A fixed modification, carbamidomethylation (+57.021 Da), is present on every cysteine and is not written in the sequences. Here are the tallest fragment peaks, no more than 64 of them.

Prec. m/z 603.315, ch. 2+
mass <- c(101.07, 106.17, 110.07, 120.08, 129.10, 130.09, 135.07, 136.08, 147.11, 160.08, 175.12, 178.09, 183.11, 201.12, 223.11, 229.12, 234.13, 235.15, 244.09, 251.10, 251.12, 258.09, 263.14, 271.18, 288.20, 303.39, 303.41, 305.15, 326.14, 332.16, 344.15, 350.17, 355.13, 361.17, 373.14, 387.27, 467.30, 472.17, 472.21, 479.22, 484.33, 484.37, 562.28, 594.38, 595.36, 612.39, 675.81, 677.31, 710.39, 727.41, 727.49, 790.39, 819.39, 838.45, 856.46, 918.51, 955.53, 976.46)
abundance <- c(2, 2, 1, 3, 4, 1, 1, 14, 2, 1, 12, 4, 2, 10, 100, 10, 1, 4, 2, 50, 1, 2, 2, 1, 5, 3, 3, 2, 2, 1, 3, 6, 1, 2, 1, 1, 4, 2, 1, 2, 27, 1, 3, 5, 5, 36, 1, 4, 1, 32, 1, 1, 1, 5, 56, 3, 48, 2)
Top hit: SYVEDQPVLR (firm, 99%)
Formula: C53H84N14O18
Calculated monoisotopic mass: 1204.6088 Da
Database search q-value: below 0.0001
Protein: NADH dehydrogenase (ubiquinone) complex I, assembly factor 6 homolog (sicily, Q9VYS5)
Protein positions: 128-137
Taxon: Drosophila melanogaster
Observed mass: 1204.615 Da
Residues whose order the peaks leave open: S1-Y2
Peak identities: imm Q 101.07, imm Y 136.08, y1 175.12, int(VE-CO) 201.12, a2 223.11, int(VE) 229.12, int(YV-CO) 235.15, int(DQ) 244.09, b2 251.10, int(YV) 263.14, y2-NH3 271.18, y2 288.20, int(VED-H2O) 326.14, b3-H2O 332.16, int(VED) 344.15, b3 350.17, int(EDQ-H2O) 355.13, int(EDQ) 373.14, y3 387.27, y4-NH3 467.30, int(VEDQ) 472.21, b4 479.22, y4 484.33, y5-NH3 595.36, y5 612.39, y6-NH3 710.39, y6 727.41, y7-H2O 838.45, y7 856.46, y8 955.53

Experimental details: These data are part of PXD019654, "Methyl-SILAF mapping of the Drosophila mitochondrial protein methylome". The specimen is from Drosophila melanogaster. Digestion enzyme: trypsin. Frag. method: HCD.